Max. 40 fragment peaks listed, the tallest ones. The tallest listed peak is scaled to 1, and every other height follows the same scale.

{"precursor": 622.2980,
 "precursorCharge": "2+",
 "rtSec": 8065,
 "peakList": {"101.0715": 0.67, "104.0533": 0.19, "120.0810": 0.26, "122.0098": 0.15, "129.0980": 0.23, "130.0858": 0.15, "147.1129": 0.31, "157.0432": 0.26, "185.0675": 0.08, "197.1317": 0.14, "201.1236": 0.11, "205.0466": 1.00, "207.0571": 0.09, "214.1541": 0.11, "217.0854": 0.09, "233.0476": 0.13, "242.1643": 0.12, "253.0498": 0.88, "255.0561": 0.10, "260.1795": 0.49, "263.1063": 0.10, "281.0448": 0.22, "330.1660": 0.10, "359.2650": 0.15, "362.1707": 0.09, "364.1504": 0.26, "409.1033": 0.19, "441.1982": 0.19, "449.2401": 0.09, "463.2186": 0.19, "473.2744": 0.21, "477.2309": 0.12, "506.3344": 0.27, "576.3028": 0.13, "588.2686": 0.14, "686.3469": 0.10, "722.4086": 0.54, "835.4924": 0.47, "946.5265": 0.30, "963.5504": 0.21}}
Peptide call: C[Methylthio]MQLTDFVLK - firm
Modified residues: methylthio (MMTS) blocking on C1
Elemental formula: C54H90N12O15S3
Monoisotopic mass: 1242.5811 Da
Mass error: +0.3 ppm
Explained intensity: 62%
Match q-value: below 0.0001
Peaks accounted for:
immonium Q: 101.0715
immonium M: 104.0533
immonium F: 120.0810
a1: 122.0098
y1-NH3: 130.0858
y1: 147.1129
a2: 253.0498
b2: 281.0448
int LTD: 330.1660
y3: 359.2650
int DFV: 362.1707
int TDF: 364.1504
b3: 409.1033
int TDFV: 463.2186
y8-H2O++: 473.2744
int LTDF: 477.2309
y4: 506.3344
y6: 722.4086
y7: 835.4924
y8-NH3: 946.5265
y8: 963.5504

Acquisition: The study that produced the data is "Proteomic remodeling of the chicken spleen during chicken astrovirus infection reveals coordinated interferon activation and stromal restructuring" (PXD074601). Organism: Gallus gallus. Sample conditions: strain: specific-pathogen-free White Leghorn; material: spleen; time: 4 days post-infection. Protease used: trypsin. Note that the instrument was Q Exactive.